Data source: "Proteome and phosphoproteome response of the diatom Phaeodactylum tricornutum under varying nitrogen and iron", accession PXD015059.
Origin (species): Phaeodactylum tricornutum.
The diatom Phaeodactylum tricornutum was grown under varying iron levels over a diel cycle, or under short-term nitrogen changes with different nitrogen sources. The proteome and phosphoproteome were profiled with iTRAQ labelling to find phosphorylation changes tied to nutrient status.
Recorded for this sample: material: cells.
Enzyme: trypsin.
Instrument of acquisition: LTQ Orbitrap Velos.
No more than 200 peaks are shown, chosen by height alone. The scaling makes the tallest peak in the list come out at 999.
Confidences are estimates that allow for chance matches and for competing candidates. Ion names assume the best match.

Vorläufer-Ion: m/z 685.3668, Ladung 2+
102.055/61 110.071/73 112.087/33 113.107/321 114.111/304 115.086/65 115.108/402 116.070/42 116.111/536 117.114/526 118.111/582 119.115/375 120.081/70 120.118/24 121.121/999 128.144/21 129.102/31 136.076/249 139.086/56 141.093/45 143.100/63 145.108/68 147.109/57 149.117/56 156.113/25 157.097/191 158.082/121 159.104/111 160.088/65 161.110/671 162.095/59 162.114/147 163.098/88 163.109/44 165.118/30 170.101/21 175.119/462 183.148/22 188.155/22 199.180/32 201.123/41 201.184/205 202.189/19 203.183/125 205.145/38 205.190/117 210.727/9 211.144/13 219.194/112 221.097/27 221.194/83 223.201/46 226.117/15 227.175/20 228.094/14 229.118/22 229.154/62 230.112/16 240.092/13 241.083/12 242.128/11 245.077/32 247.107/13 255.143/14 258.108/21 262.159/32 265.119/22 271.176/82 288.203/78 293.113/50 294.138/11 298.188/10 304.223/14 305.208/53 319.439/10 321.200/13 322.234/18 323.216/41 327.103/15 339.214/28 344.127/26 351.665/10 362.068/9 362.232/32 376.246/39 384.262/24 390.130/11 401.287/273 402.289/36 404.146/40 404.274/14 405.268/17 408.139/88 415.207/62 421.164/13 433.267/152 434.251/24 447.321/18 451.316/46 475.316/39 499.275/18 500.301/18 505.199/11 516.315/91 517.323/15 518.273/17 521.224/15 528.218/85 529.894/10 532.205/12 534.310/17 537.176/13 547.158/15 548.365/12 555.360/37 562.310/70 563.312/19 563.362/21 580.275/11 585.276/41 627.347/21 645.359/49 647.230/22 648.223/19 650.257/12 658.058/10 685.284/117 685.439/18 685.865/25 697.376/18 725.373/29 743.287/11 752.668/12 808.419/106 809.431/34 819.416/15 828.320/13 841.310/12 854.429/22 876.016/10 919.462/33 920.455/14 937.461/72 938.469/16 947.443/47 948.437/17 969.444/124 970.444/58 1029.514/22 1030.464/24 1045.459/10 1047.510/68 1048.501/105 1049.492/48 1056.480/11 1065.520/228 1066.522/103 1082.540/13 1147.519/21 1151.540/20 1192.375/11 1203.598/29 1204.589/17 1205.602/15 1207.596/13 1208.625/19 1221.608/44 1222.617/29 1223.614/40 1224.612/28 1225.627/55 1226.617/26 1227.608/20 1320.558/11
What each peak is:
ion	m/z
y1 +R	175.119
y2 +I	288.203
y3 +L	401.287
y4 +D	516.315
y5 +E	645.359
y6 +Y	808.419
y7 +E	937.461
b1 +(+304.21)-Q	433.267
b2 +E	562.310
b3 +Y	725.373
b4 +E	854.429
b5 +D	969.444
b6 +L	1082.540
y2-17	271.176
y3-17	384.262
y5-18	627.347
y7-18	919.462
a2	534.310
a3	697.376
internal YED-18	390.130
internal YED	408.139
internal YEDL	521.224
E immonium	102.055
R-17 immonium	112.087
Y immonium	136.076
tag reporter	113.107
tag reporter	114.111
tag reporter	115.108
tag reporter	116.111
tag reporter	117.114
tag reporter	118.111
tag reporter	119.115
tag reporter	120.118
tag reporter	121.121
y3+i	402.289
y4+i	517.323
b2+i	563.312
y7+i	938.469
b5+i	970.444
Assignment: (+304.21)-QEYEDLIR (99%)
Precursor error: -0.1 ppm
Intensity explained: 52%
Backbone bonds with an ion: 7 of 7
Source protein: 2Fe-2S ferredoxin-type domain-containing protein (PTTT1_LOCUS9548, A0A8J9X427)
Position in protein: 204-211
Neutral mass: 1368.719 Da
Residues whose order the peaks leave open: none